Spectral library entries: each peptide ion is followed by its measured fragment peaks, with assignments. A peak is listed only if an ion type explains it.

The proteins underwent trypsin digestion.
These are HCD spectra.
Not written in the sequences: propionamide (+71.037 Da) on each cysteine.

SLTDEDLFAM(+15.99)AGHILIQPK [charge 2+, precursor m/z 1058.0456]
147.112 | 19.0 "y1"
173.128 | 32.3 "a2"
201.123 | 32.7 "b2"
226.154 | 18.5 "y2-H2O"
244.165 | 100.0 "y2"
302.170 | 14.2 "b3"
354.214 | 25.8 "y3-H2O"
355.196 | 48.2 "y3-NH3"
372.225 | 22.1 "y3"
461.151 | 24.3 "internal TDED"
485.309 | 12.9 "y4"
546.237 | 13.3 "b5"
598.394 | 24.7 "y5"
643.254 | 25.9 "b6-H2O"
661.265 | 23.3 "b6"
711.487 | 11.1 "y6"
756.334 | 15.3 "b7-H2O"
848.541 | 12.1 "y7"
905.561 | 19.9 "y8"
976.597 | 23.2 "y9"
1026.048 | 10.6 "precursor-CH4SO++"
1123.641 | 15.2 "y10"
1130.673 | 27.5 "y11-CH4SO"
1194.666 | 35.2 "y11"
1277.735 | 21.1 "y12-CH4SO"
1341.738 | 28.1 "y12"
1630.779 | 11.4 "b15"
1743.868 | 11.8 "b16"
1871.901 | 11.4 "b17"
ID confidence: almost certain

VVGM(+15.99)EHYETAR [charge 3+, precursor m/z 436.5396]
102.055 | 7.3 "Imm-E"
110.072 | 20.3 "Imm-H"
112.087 | 3.0 "Imm-R-NH3"
129.102 | 14.6 "internal VG-CO"
136.076 | 11.0 "Imm-Y"
157.097 | 3.7 "internal VG"
158.092 | 5.0 "y1-NH3"
171.149 | 100.0 "a2"
175.119 | 23.1 "y1"
199.144 | 18.6 "b2"
205.064 | 6.9 "internal GM(+15.99)"
246.155 | 5.7 "y2"
249.097 | 5.5 "internal EH-H2O"
267.109 | 3.6 "internal EH"
334.106 | 3.0 "internal GM(+15.99)E"
347.204 | 14.7 "y3"
388.687 | 14.3 "y6++"
444.201 | 6.0 "y7-H2O++"
453.210 | 4.7 "y7++"
471.167 | 5.2 "internal GM(+15.99)EH"
476.246 | 26.7 "y4"
494.725 | 4.8 "y8-CH4SO++"
514.234 | 2.9 "b5-H2O"
523.238 | 44.8 "y9-CH4SO++"
526.728 | 3.7 "y8++"
546.227 | 3.8 "y9-H2O++"
555.237 | 40.4 "y9++"
572.771 | 18.2 "y10-CH4SO++"
604.771 | 16.1 "y10++"
639.310 | 49.9 "y5"
776.368 | 30.0 "y6"
905.413 | 13.5 "y7"
ID confidence: almost certain

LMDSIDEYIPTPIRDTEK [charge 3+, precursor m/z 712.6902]
147.113 | 4.8 "y1"
171.113 | 3.1 "internal PT-CO"
199.108 | 2.8 "internal PT"
203.066 | 4.0 "internal DS"
217.081 | 2.3 "internal DT"
217.137 | 46.8 "a2"
229.118 | 2.3 "internal ID"
245.077 | 13.2 "internal DE"
245.132 | 12.3 "b2"
247.074 | 4.1 "internal MD"
265.118 | 2.5 "internal EY-CO"
293.111 | 3.6 "internal EY"
316.152 | 5.1 "y5-NH3++"
334.107 | 4.5 "internal MDS"
358.159 | 4.5 "internal IDE"
360.157 | 6.8 "b3"
377.201 | 3.6 "y3"
408.140 | 18.7 "internal DEY"
429.179 | 6.1 "b4-H2O"
429.736 | 2.7 "y7++"
431.177 | 4.2 "internal DSID"
445.191 | 2.9 "internal SIDE"
447.189 | 4.7 "b4"
521.225 | 5.1 "internal IDEY"
528.788 | 6.4 "y9++"
648.330 | 2.6 "y5"
858.466 | 15.5 "y7"
888.955 | 3.5 "y15++"
946.472 | 7.2 "y16++"
959.512 | 5.2 "y8"
1038.551 | 9.0 "y9-H2O"
1056.567 | 100.0 "y9"
1169.651 | 12.2 "y10"
1332.711 | 4.7 "y11"
1576.766 | 3.1 "y13"
ID confidence: almost certain

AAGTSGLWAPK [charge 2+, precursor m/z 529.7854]
74.061 | 6.2 "Imm-T"
84.081 | 7.8 "Imm-K-NH3"
86.097 | 15.5 "Imm-L/I"
115.087 | 100.0 "a2"
129.102 | 11.0 "y1-H2O"
130.087 | 6.5 "y1-NH3"
131.082 | 10.1 "internal GT-CO"
143.081 | 68.5 "b2"
147.112 | 17.4 "y1"
159.077 | 11.8 "internal GT"
159.092 | 7.8 "Imm-W"
169.097 | 7.5 "internal AP"
200.103 | 15.5 "b3"
226.156 | 8.4 "y2-H2O"
244.165 | 70.2 "y2"
301.149 | 5.1 "b4"
315.202 | 26.3 "y3"
428.231 | 4.6 "internal GLWA"
501.280 | 14.2 "y4"
671.390 | 16.4 "y6"
726.356 | 4.0 "b8-H2O"
744.378 | 6.5 "b8"
758.421 | 29.2 "y7"
859.454 | 5.0 "y8"
898.484 | 3.6 "y9-H2O"
916.485 | 23.3 "y9"
ID confidence: almost certain

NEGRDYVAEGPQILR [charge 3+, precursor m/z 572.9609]
127.086 | 13.4 "internal GP-CO"
136.076 | 25.2 "Imm-Y"
155.081 | 11.5 "internal GP"
173.092 | 7.4 "internal AE-CO"
175.118 | 38.3 "y1"
201.087 | 16.4 "internal AE"
216.098 | 11.8 "a2"
226.082 | 6.1 "b2-H2O"
226.118 | 12.6 "internal PQ"
244.093 | 8.2 "b2"
258.109 | 4.6 "internal AEG"
271.176 | 4.5 "y2-NH3"
283.139 | 10.9 "internal GPQ"
288.202 | 28.8 "y2"
313.703 | 8.6 "y5++"
339.203 | 4.5 "internal PQI"
401.286 | 30.8 "y3"
512.319 | 10.2 "y4-NH3"
529.346 | 26.0 "y4"
555.220 | 4.8 "b5-NH3"
626.397 | 61.5 "y5"
666.394 | 7.1 "y6-NH3"
683.419 | 100.0 "y6"
707.305 | 8.7 "a6"
718.278 | 17.6 "b6-NH3"
735.304 | 48.7 "b6"
794.451 | 11.6 "y7-H2O"
806.378 | 21.0 "a7"
812.463 | 44.0 "y7"
817.346 | 11.4 "b7-NH3"
834.370 | 34.9 "b7"
865.493 | 5.7 "y8-H2O"
883.498 | 52.9 "y8"
888.381 | 4.4 "b8-NH3"
889.379 | 4.7 "b8-NH3 isotope"
905.411 | 32.2 "b8"
1034.456 | 14.5 "b9"
1091.469 | 9.3 "b10"
ID confidence: almost certain